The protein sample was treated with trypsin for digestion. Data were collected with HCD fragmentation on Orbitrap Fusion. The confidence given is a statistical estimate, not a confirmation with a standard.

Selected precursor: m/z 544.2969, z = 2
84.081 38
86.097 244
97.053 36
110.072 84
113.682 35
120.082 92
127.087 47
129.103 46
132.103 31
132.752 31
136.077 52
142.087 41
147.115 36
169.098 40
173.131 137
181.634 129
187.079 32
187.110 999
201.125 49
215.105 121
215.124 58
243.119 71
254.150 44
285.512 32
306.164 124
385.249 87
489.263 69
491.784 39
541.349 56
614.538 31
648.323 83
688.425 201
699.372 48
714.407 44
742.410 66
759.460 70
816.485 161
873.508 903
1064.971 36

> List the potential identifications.
DVGGAFRPGVL
Confidence: 0.99

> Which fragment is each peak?
86.10 is immonium L/I | 120.08 is immonium F | 132.10 is y1 | 187.11 is a2 | 215.11 is b2 | 385.25 is y4 | 541.35 is y5 | 688.43 is y6 | 759.46 is y7 | 816.49 is y8 | 873.51 is y9